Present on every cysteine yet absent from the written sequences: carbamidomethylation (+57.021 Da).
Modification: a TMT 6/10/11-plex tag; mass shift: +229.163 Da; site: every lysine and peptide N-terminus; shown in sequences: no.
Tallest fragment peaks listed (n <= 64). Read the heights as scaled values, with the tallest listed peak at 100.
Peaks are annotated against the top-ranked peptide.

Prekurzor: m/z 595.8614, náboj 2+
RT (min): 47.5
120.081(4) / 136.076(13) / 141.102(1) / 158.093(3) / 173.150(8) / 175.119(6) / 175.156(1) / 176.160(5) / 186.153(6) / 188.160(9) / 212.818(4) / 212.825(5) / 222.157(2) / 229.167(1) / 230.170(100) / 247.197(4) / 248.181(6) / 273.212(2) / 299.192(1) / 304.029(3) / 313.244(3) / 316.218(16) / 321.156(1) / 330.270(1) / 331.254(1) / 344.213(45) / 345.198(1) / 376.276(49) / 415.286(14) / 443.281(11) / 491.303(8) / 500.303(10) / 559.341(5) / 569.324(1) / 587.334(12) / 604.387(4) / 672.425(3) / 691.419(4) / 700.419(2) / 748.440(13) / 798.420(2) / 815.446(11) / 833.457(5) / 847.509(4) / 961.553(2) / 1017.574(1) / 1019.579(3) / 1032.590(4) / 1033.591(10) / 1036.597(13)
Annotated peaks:
376.276  y1 +K
491.303  y2 +D
604.387  y3 +L
691.419  y4 +S
748.440  y5 +G
847.509  y6 +V
344.213  b1 +N
443.281  b2 +V
500.303  b3 +G
587.334  b4 +S
700.419  b5 +L
815.446  b6 +D
569.324  b4-H2O
798.420  b6-NH3
316.218  a1
415.286  a2
559.341  a4
672.425  a5
230.170  whole tag
Matches:
1. NVGSLDK [high, 99%]
Mods: only the fixed ones
Formula: C46[13C]8H93N11[15N]2O16
Theoretical neutral mass: 1189.7072 Da
Precursor error: +0.9 ppm
Share of listed intensity explained: 70%
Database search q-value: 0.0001
Protein match: Iron-sulfur cluster assembly enzyme ISCU (Iscu, Q9D7P6)
Location: 49-55
Order not fixed by the main ion series: none

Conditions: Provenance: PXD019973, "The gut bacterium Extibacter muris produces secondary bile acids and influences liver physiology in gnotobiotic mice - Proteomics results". Sample species: Mus musculus. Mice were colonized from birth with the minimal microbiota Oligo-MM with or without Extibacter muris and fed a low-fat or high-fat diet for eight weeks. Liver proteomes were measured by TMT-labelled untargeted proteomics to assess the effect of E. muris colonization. Protein cleavage by trypsin. MS/MS acquired on Q Exactive HF.